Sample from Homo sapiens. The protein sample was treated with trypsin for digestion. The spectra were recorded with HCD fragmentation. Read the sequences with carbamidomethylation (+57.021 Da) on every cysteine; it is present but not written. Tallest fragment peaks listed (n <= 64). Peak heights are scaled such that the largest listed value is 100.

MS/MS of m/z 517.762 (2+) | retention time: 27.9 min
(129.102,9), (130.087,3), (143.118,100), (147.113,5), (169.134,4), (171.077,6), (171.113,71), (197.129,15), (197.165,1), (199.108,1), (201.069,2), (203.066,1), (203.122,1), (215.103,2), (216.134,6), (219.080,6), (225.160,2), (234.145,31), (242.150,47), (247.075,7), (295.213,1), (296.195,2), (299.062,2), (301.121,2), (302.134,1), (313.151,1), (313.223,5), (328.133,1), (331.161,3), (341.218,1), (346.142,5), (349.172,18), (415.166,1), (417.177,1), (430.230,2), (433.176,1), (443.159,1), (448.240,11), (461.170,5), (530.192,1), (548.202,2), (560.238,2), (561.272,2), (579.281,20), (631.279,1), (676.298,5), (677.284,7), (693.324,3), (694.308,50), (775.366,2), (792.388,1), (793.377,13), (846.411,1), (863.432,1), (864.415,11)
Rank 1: GLAVN(+0.98)MVDSK (99%)
PTMs: deamidation on N5 | Chemical formula: C43H75N11O16S | Theoretical neutral mass: 1033.5114 Da | Intensity explained: 89% | Observed mass: 1033.509 Da | Stretches of unproven order: G1-L2
Peak assignments: y1-H2O at 129.102, y1-NH3 at 130.087, a2 at 143.118, y1 at 147.113, b2 at 171.113, int(DS) at 203.066, int(VN(+0.98)) at 215.103, y2-H2O at 216.134, int(N(+0.98)M-CO) at 219.080, y2 at 234.145, b3 at 242.150, int(N(+0.98)M) at 247.075, int(VDS) at 302.134, a4 at 313.223, y3-H2O at 331.161, b4 at 341.218, int(VN(+0.98)M) at 346.142, y3 at 349.172, int(AVN(+0.98)M) at 417.177, y4-H2O at 430.230, int(MVDS) at 433.176, y4 at 448.240, int(N(+0.98)MVD) at 461.170, y5-H2O at 561.272, y5 at 579.281, y6-H2O at 676.298, y6-NH3 at 677.284, y6 at 694.308, y7-H2O at 775.366, y7 at 793.377, y8-H2O at 846.411, y8 at 864.415